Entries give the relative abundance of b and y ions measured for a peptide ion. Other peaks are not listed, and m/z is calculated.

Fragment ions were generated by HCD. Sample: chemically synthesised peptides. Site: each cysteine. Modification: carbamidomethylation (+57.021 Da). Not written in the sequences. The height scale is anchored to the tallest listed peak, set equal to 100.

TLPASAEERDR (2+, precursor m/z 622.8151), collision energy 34
175.1190 16 y1
215.1390 5 b2
290.1459 1 y2
312.1918 1 b3
388.1883 1 y6^2
431.7043 1 y7^2
446.2470 2 y3
467.2229 1 y8^2
515.7493 100 y9^2
572.2913 6 y10^2
575.2896 3 y4
704.3322 1 y5
775.3693 1 y6
862.4013 3 y7
933.4385 2 y8
955.4843 1 b9
1030.4912 10 y9
1070.5112 7 b10

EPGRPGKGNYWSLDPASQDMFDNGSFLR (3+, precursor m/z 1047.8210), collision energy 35
175.1190 81 y1
227.1026 17 b2
284.1241 12 b3
435.2714 11 y3
440.2252 21 b4
579.3250 32 y5
594.2994 10 b6
693.3679 100 y6
808.3948 36 y7
850.3727 10 y15^2
893.4588 16 b9
955.4632 49 y8
1086.5037 69 y9
1201.5306 36 y10
1329.5892 11 y11
1416.6212 32 y12
1487.6583 20 y13
1557.7445 30 b14
1584.7111 61 y14

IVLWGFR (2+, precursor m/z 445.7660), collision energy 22
175.1190 1 y1
213.1598 47 b2
283.1477 1 y4^2
322.1874 1 y2
326.2438 8 b3
339.6897 15 y5^2
379.2088 14 y3
389.2239 1 y6^2
512.3231 1 b4
565.2881 32 y4
569.3446 1 b5
678.3722 100 y5
777.4406 12 y6

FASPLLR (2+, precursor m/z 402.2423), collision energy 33
175.1190 24 y1
219.1128 44 b2
249.6736 37 y4^2
288.2030 13 y2
293.1896 4 y5^2
306.1448 4 b3
401.2871 22 y3
498.3398 67 y4
585.3719 100 y5
656.4090 49 y6

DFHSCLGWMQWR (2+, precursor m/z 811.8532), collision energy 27
175.1190 11 y1
361.1983 8 y2
400.1616 53 b3
487.1936 19 b4
489.2568 11 y3
620.2973 16 y4
647.2242 13 b5
680.8055 100 y10^2
754.3397 37 y11^2
760.3083 20 b6
806.3766 13 y5
817.3298 4 b7
863.3981 49 y6
976.4822 21 y7
1003.4091 8 b8
1136.5128 32 y8
1223.5448 69 y9
1262.5082 4 b10

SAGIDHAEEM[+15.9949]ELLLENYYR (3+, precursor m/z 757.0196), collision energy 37
159.0764 27 b2
175.1190 56 y1
216.0979 15 b3
329.1819 6 b4
338.1823 15 y2
455.6987 5 b9^2
501.2456 16 y3
529.2164 11 b10^2
581.2678 20 b6
593.7377 6 b11^2
615.2885 58 y4
652.3049 23 b7
744.3311 79 y5
781.3475 29 b8
857.4152 100 y6
910.3901 39 b9
970.4993 77 y7
1057.4255 14 b10
1083.5834 9 y8
1186.4681 31 b11
1299.5521 7 b12

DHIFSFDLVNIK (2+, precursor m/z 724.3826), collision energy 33
147.1128 6 y1
253.0931 100 b2
260.1969 5 y2
366.1772 36 b3
374.2398 15 y3
431.6901 1 b7^2
473.3082 6 y4
488.2322 1 b8^2
513.2456 4 b4
586.3923 6 y5
600.2776 2 b5
666.8691 1 y11^2
701.4192 2 y6
747.3461 1 b6
848.4876 3 y7
862.3730 8 b7
935.5197 8 y8
975.4570 6 b8
1074.5255 3 b9
1082.5880 17 y9
1188.5684 2 b10
1195.6721 7 y10
1301.6525 1 b11